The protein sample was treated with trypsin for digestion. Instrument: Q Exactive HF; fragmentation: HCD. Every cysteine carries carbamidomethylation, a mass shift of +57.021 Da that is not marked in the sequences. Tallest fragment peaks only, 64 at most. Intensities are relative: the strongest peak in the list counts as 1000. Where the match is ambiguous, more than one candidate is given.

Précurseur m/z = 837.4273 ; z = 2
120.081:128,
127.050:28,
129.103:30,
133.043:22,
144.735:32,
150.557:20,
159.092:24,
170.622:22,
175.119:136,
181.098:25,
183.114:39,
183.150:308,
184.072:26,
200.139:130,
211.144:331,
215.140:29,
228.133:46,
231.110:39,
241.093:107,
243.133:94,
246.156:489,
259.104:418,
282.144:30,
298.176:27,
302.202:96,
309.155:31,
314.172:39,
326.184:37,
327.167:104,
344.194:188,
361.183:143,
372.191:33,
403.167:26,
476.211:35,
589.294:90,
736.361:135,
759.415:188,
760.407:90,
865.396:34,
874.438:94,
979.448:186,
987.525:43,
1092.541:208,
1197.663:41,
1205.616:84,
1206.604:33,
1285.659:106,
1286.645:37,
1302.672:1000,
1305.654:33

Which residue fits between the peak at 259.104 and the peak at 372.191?
They sit 113.087 apart, and that matches leucine or isoleucine (L/I) (residue mass 113.084).

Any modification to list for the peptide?
The answer is no.

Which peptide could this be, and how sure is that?
GSNIPIINEFLDDAR
Reliability: 0.99

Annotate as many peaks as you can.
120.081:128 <imm. F>,
127.050:28 <b2-H2O>,
129.103:30 <unassigned>,
133.043:22 <unassigned>,
144.735:32 <unassigned>,
150.557:20 <unassigned>,
159.092:24 <unassigned>,
170.622:22 <unassigned>,
175.119:136 <y1>,
181.098:25 <unassigned>,
183.114:39 <unassigned>,
183.150:308 <int. IP-CO>,
184.072:26 <unassigned>,
200.139:130 <int. NI-CO>,
211.144:331 <int. IP>,
215.140:29 <unassigned>,
228.133:46 <int. NI>,
231.110:39 <a3>,
241.093:107 <b3-H2O>,
243.133:94 <unassigned>,
246.156:489 <y2>,
259.104:418 <b3>,
282.144:30 <unassigned>,
298.176:27 <unassigned>,
302.202:96 <unassigned>,
309.155:31 <unassigned>,
314.172:39 <unassigned>,
326.184:37 <unassigned>,
327.167:104 <unassigned>,
344.194:188 <a4>,
361.183:143 <y3>,
372.191:33 <b4>,
403.167:26 <unassigned>,
476.211:35 <y4>,
589.294:90 <y5>,
736.361:135 <y6>,
759.415:188 <unassigned>,
760.407:90 <unassigned>,
865.396:34 <unassigned>,
874.438:94 <unassigned>,
979.448:186 <y8>,
987.525:43 <unassigned>,
1092.541:208 <y9>,
1197.663:41 <unassigned>,
1205.616:84 <y10>,
1206.604:33 <unassigned>,
1285.659:106 <unassigned>,
1286.645:37 <unassigned>,
1302.672:1000 <y11>,
1305.654:33 <unassigned>

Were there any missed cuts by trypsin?
It has none.

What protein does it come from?
Plastid lipid-associated protein/fibrillin conserved domain-containing protein (PTTT1_LOCUS4788, A0A8J9RZ18), residues 238 to 252.